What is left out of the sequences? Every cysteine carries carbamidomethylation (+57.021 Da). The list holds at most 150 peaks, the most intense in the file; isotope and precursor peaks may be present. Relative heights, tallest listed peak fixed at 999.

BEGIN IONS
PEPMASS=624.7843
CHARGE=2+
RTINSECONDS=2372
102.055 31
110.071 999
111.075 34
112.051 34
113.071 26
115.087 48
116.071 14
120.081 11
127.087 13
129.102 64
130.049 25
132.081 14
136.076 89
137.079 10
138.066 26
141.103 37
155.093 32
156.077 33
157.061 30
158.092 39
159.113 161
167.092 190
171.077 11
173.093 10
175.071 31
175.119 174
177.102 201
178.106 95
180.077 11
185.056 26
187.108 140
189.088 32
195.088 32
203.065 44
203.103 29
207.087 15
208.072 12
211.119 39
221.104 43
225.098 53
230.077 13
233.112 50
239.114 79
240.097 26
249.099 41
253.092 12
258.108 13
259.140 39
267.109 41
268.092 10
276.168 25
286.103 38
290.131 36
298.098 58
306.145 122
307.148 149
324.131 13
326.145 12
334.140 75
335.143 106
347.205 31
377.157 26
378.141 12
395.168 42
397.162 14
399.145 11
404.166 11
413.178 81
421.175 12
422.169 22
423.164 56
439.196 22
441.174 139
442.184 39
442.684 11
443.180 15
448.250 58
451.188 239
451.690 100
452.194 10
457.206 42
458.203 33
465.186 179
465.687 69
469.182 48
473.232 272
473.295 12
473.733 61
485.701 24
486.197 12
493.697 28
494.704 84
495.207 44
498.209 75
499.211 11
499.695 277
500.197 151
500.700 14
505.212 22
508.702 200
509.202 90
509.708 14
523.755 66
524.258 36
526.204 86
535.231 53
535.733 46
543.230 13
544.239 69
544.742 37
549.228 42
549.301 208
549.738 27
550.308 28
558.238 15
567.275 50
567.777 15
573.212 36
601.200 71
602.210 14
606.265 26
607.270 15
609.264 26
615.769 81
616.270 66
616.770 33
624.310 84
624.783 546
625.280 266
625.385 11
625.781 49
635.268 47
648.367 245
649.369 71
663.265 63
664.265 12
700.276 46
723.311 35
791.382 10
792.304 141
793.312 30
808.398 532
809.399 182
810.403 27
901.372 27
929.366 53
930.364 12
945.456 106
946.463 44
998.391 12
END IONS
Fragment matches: 175.119 = y1 +R, 276.168 = y2 +T, 347.205 = y3 +A, 448.250 = y4 +T, 549.301 = y5 +T, 648.367 = y6 +V, 808.398 = y7 +C, 945.456 = y8 +H, 473.232 = y8^2, 523.755 = y9^2 +T, 567.275 = y10^2 +S, 203.065 = b2 +DS, 441.174 = b4 +TH, 601.200 = b5 +C, 700.276 = b6 +V, 158.092 = y1-NH3, 259.140 = y2-NH3, 791.382 = y7-NH3, 185.056 = b2-H2O, 286.103 = b3-H2O, 423.164 = b4-H2O, 175.071 = a2, 413.178 = a4, 573.212 = a5, 615.769 = parent-H2O^2, 624.783 = parent^2, 171.077 = int. ST-H2O, 173.093 = int. TA, 189.088 = int. ST, 203.103 = int. TT, 211.119 = int. TH-CO, 221.104 = int. TH-H2O, 239.114 = int. TH, 298.098 = int. HC, 326.145 = int. STH, 399.145 = int. THC, 498.209 = int. THCV, 110.071 = Imm-H, 111.075 = Imm-H isotope, 473.733 = y8^2 isotope, 499.211 = int. THCV isotope, 524.258 = y9^2 isotope, 550.308 = y5 isotope, 567.777 = y10^2 isotope, 616.270 = parent-H2O^2 isotope, 616.770 = parent-H2O^2 2nd isotope, 625.280 = parent^2 isotope, 625.781 = parent^2 2nd isotope, 649.369 = y6 isotope, 809.399 = y7 isotope, 810.403 = y7 2nd isotope, 946.463 = y8 isotope
Candidate sequences:
- DSTHCVTTATR | very strong, 99%
PTMs: only the fixed ones; Molecular formula: C48H81N17O20S; Precursor mass error: -1.9 ppm; Matched intensity: 51%; Backbone bonds with an ion: 10 of 10; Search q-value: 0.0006; Stretches of unproven order: none

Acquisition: organism=Homo sapiens. Tape-stripped stratum corneum; RapiGest extraction with sonication and heating, TCEP reduction, iodoacetamide alkylation, trypsin digestion, Oasis HLB desalting; label-free LC-MS/MS on Q Exactive. Digestion was done with trypsin. Measured on Q Exactive (HCD).